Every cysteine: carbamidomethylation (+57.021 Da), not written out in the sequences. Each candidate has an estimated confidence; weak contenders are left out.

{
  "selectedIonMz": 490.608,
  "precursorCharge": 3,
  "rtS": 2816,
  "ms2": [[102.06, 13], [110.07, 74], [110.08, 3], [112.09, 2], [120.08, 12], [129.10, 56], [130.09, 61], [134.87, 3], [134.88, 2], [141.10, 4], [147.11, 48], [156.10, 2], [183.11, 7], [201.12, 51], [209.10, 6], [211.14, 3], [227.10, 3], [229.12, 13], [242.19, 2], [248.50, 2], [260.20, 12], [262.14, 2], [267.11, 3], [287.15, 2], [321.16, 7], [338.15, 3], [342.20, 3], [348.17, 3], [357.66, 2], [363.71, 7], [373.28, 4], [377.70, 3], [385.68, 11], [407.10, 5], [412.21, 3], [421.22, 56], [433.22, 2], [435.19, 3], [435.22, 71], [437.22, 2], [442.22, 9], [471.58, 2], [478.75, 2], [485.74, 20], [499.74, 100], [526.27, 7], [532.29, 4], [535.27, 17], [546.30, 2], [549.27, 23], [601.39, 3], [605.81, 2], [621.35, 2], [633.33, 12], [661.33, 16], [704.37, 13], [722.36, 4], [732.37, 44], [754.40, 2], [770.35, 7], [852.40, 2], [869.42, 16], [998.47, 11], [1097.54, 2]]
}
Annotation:
ion	m/z
b8^2	499.74
imm. H	110.07
b7^2	435.22
y1-NH3	130.09
y1-H2O	129.10
a2	201.12
y1	147.11
b6	732.37
b9^2	549.27
b5	661.33
b7	869.42
imm. E	102.06
a6	704.37
b2	229.12
y2	260.20
imm. F	120.08
a5	633.33
b8	998.47
internal-AH	209.10
b4	532.29
y3	373.28
internal-EVI	342.20
internal-EAH	338.15
internal-HE	267.11
y5	601.39
internal-LFRE	546.30
b10^2	605.81
b7-NH3	852.40
internal-FRE	433.22
y10^2	621.35
imm. R-NH3	112.09
y2-H2O	242.19
b9	1097.54
internal-AHEV	437.22
Matches: {"DLFREAHEVILK": "99%"}
Molecular formula: C67H108N18O19 | Matched intensity: 77% | Bond coverage: 9 of 11 | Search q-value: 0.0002 | Protein: Glutathione S-transferase theta-1 (Gstt1, Q64471) | Location: 205-216 | Species: Mus musculus | Observed mass: 1468.802 Da | Order not fixed by the main ion series: D1-L2, F3-R4

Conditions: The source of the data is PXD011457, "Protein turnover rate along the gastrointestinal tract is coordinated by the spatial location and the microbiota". Organism: Mus musculus. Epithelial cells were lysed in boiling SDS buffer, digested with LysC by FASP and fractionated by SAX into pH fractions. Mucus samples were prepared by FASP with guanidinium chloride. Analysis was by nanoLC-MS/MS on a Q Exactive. Recorded for this sample: treatment: germ-free. The experiment used HCD for fragmentation.